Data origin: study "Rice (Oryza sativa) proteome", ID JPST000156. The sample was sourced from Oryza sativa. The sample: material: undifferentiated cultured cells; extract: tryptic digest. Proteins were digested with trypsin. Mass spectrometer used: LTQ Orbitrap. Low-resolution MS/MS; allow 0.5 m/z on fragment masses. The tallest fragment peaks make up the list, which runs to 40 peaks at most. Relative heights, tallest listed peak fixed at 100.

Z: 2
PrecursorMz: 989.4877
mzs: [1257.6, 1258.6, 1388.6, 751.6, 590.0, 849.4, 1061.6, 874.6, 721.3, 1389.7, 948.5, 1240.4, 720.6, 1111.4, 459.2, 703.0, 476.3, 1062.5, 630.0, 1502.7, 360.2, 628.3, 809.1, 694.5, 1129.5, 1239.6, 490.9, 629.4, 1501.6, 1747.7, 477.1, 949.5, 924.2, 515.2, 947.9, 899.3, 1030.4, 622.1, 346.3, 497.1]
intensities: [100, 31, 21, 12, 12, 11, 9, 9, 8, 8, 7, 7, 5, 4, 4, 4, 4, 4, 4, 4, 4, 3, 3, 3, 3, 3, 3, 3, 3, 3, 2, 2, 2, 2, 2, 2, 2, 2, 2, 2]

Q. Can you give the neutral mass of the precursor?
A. Evaluating 2 × (m/z − 1.00728) gives 1976.961 Da.

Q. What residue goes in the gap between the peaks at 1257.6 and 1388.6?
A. They sit 131.0 apart, and that matches methionine (M) (residue mass 131.0).

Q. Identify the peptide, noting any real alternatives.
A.
1. MVMDLMPVIVEEDSNKK | 99%

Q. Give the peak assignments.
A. 1257.6 = y(11)+, 1388.6 = y(12)+, 751.6 = y(13)++, 849.4 = y(7)+, 1061.6 = y(9)+, 874.6 = y(15)++, 721.3 = b(6)+, 1389.7 = y(12)+ M+1, 948.5 = y(8)+, 720.6 = y(6)+, 459.2 = b(4)-H2O+, 476.3 = y(4)+, 1062.5 = y(9)+ M+1, 1502.7 = b(13)+, 809.1 = y(14)++, 1129.5 = b(10)+, 1239.6 = y(11)-H2O+, 949.5 = y(8)+ M+1, 924.2 = y(16)++, 899.3 = b(8)-H2O+

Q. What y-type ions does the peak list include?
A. y4, y6, y7, y8, y9, y11, y12, y13, y14, y15 and y16.

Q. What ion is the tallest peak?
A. The ion y(11)+ gives the peak at m/z 1257.6; it corresponds to the last 11 residues (PVIVEEDSNKK), charge 1+.

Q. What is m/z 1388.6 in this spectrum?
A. What appears at m/z 1388.6 is y(12)+, namely the last 12 residues (MPVIVEEDSNKK), charge 1+.